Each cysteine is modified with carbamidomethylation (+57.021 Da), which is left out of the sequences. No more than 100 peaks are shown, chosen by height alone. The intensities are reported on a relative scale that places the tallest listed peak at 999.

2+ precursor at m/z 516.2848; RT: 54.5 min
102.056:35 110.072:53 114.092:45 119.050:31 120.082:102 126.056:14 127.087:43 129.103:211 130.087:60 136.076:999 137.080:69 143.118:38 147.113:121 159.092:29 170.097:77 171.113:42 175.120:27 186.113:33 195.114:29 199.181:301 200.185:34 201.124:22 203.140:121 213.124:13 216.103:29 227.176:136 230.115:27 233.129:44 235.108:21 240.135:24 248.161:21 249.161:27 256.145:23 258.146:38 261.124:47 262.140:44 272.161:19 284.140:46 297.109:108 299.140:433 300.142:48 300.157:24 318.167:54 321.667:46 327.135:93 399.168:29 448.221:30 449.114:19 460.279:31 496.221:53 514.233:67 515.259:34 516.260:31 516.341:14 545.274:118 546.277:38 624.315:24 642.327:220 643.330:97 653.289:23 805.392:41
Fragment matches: y1 147.113 | y2 262.140 | y3 448.221 | y4 545.274 | y5 642.327 | y5 2+ 321.667 | y6 805.392 | b2 227.176 | y1-H2O 129.103 | y1-NH3 130.087 | y5-H2O 624.315 | a2 199.181 | int PP 195.114 | int YP-CO 233.129 | int PW-CO 256.145 | int YP 261.124 | int PW 284.140 | int PWD 399.168 | int PPWD 496.221 | Y immonium 136.076 | W immonium 159.092 | Y immonium isotope 137.080 | a2 isotope 200.185 | y4 isotope 546.277 | y5 isotope 643.330
Peptide call: LLYPPWDK (confidence 0.99)
Mods: none
Formula: C52H74N10O12
Monoisotopic mass: 1030.5488 Da
Error: +6.1 ppm
Share of listed intensity explained: 61%
Bond coverage: 6 of 7
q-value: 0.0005
Observed mass: 1030.555 Da
Peptide ends: one end was not made by the enzyme
Residues the ladder does not order: none

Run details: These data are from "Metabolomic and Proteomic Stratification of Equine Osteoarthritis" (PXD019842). The sample analysed here came from Equus caballus. Recorded for this sample: material: synovial fluid; extract: ProteoMiner depleted. Digestion enzyme: trypsin. Instrument: Q Exactive.